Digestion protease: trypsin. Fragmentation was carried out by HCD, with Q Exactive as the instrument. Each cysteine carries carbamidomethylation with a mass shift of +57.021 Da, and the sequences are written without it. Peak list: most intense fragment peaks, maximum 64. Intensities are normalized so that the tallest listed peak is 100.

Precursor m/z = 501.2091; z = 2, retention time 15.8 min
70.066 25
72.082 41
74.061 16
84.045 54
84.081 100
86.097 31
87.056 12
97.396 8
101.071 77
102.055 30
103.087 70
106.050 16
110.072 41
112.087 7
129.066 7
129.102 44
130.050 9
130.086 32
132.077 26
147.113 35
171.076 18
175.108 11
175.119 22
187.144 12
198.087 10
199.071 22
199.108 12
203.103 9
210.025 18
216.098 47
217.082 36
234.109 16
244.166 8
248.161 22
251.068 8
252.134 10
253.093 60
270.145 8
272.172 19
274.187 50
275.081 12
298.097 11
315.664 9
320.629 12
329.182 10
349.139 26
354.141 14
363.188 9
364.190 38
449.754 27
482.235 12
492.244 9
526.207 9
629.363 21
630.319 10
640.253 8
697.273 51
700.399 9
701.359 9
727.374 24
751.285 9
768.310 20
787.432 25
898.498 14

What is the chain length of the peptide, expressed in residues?
Its length is 9 residues.

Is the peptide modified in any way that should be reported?
No modification to report.

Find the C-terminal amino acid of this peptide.
S, that is, serine.

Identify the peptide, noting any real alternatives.
HCLDNGAQS
Confidence: 0.99

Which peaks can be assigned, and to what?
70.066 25 unknown
72.082 41 unknown
74.061 16 unknown
84.045 54 imm Q-NH3
84.081 100 unknown
86.097 31 imm L/I
87.056 12 imm N
97.396 8 unknown
101.071 77 imm Q
102.055 30 unknown
103.087 70 unknown
106.050 16 y1
110.072 41 imm H
112.087 7 unknown
129.066 7 unknown
129.102 44 unknown
130.050 9 unknown
130.086 32 unknown
132.077 26 unknown
147.113 35 unknown
171.076 18 unknown
175.108 11 unknown
175.119 22 unknown
187.144 12 unknown
198.087 10 unknown
199.071 22 unknown
199.108 12 unknown
203.103 9 unknown
210.025 18 unknown
216.098 47 y2-H2O
217.082 36 y2-NH3
234.109 16 y2
244.166 8 unknown
248.161 22 unknown
251.068 8 unknown
252.134 10 unknown
253.093 60 unknown
270.145 8 unknown
272.172 19 unknown
274.187 50 unknown
275.081 12 unknown
298.097 11 b2
315.664 9 unknown
320.629 12 b5²⁺
329.182 10 unknown
349.139 26 b6²⁺
354.141 14 unknown
363.188 9 unknown
364.190 38 unknown
449.754 27 unknown
482.235 12 unknown
492.244 9 unknown
526.207 9 b4
629.363 21 unknown
630.319 10 unknown
640.253 8 b5
697.273 51 b6
700.399 9 unknown
701.359 9 unknown
727.374 24 unknown
751.285 9 b7-NH3
768.310 20 b7
787.432 25 unknown
898.498 14 unknown

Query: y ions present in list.
y1 and y2.

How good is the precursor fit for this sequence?
The theoretical m/z is 501.2089, which gives an error of +0.4 ppm.